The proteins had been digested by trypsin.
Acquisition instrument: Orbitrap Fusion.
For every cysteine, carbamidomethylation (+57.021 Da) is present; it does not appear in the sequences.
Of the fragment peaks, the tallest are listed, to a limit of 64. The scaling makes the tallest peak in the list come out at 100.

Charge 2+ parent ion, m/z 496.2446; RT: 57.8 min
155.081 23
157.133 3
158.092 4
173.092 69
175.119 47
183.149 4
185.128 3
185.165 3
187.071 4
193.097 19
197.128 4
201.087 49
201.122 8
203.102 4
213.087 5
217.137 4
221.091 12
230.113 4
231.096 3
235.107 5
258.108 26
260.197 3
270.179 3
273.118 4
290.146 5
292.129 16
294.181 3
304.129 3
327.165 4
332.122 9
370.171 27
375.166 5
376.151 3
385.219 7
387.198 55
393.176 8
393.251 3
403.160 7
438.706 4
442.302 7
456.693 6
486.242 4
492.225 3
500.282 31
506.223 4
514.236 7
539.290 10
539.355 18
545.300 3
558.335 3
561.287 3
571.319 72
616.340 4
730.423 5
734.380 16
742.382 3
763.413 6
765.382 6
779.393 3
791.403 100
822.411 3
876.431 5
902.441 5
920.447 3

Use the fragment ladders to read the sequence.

With a charge of 2+, the precursor at m/z 496.2446 amounts to 990.475 Da as a neutral molecule.

y ladder from the C-terminus, baseline water + proton = 19.018:
y1 175.119: +156.101 = R
y2 290.146: +115.027 = D
y3 387.198: +97.052 = P
y4 500.282: +113.084 = L/I
y5 571.319: +71.037 = A
y6 734.380: +163.061 = Y
y7 791.403: +57.023 = G
y8 920.447: +129.044 = E
Delta mass, final y ion to intact peptide (MH+): 71.03 = A

The b-ion series, read from the N-terminus, with a start of 1.007 (one proton):
b2 201.087: +200.080 = possibly A + E
b3 258.108: +57.021 = G

The assignment is AEGYALPDR, and calculation gives its mass as 990.477 Da. The steps do not tell L from I, so the letters chosen there are not shown by the ladders.

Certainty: 0.99
Labelled peaks: {"int. AL-CO": 157.133, "y1-NH3": 158.092, "a2": 173.092, "y1": 175.119, "int. AL": 185.128, "int. EG": 187.071, "int. GY-CO": 193.097, "b2": 201.087, "int. PD": 213.087, "int. GY": 221.091, "a3": 230.113, "int. YA": 235.107, "b3": 258.108, "y2-NH3": 273.118, "y2": 290.146, "int. GYA": 292.129, "y3-NH3": 370.171, "y3": 387.198, "b4-H2O": 403.160, "y4": 500.282, "y5": 571.319, "y6": 734.380, "y7": 791.403, "y8-H2O": 902.441, "y8": 920.447}
Probably co-isolated: DLRPGPEGQPPVVK (3+), giving b3 385.219, y4 442.302, b5 539.290, y5 539.355, b8 822.411